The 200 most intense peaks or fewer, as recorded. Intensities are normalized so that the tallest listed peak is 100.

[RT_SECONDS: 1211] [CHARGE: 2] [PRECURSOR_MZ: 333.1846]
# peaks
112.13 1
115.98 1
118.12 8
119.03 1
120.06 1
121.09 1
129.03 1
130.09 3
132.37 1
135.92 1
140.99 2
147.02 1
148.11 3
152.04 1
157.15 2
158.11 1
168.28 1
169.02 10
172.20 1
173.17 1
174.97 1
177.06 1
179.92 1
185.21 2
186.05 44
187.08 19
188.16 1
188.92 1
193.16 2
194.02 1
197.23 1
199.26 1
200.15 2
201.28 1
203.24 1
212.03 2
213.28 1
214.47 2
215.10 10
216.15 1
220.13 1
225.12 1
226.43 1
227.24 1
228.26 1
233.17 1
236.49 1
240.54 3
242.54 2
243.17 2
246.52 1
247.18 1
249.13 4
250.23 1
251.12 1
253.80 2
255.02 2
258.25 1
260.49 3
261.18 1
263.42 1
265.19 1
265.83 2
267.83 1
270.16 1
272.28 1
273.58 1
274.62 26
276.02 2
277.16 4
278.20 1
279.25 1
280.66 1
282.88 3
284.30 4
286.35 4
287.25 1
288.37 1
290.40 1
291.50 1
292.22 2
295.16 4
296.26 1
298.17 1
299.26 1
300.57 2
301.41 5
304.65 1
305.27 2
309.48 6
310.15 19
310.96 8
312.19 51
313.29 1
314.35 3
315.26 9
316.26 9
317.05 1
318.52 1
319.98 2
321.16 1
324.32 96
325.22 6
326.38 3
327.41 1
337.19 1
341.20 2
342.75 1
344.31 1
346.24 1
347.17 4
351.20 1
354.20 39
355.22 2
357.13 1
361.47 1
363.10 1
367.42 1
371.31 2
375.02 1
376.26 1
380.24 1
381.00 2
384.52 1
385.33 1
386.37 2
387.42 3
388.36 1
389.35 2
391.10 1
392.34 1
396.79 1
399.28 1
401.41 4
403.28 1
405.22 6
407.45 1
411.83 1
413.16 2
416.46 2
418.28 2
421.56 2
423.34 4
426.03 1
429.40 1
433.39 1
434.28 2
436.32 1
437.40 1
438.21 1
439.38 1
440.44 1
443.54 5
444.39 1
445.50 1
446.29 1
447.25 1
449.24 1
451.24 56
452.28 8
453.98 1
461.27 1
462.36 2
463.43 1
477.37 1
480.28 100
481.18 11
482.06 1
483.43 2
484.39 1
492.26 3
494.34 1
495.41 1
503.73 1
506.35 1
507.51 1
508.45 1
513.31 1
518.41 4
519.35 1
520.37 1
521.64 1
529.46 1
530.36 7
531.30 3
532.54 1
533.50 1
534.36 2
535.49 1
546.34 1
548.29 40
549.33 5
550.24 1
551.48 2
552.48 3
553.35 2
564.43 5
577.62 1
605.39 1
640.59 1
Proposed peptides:
1) ANPAPPV | fairly high
Chemical formula: C30H48N8O9 | Calculated monoisotopic mass: 664.3544 Da | Precursor mass error: +0.3 ppm | Share of listed intensity explained: 58% | Bonds covered: 4 of 6 | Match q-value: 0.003 | From protein: Large ribosomal subunit protein uL11 (rplK, Q06796) | Position in protein: 18-24 | Measured neutral mass: 664.355 Da | Specificity: one end was not made by the enzyme | Residues the ladder does not order: A1-N2, P3-A4
Assigned peaks:
118.12 y1
169.02 b2-NH3
186.05 b2
215.10 y2
312.19 y3
324.32 precursor-H2O^2
354.20 b4
355.22 b4+i
434.28 b5-NH3
451.24 b5
452.28 b5+i
480.28 y5
481.18 y5+i
530.36 b6-H2O
548.29 b6
549.33 b6+i

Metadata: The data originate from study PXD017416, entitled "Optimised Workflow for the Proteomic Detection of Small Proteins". Origin (species): Bacillus subtilis subsp. subtilis str. 168. Recorded for this sample: strain: 168 trp+; material: cells (intracellular proteins); extract: Lys-C digest; method: LTQ Orbitrap Elite, CID. These are CID spectra. Fragment tolerance: 0.5 m/z.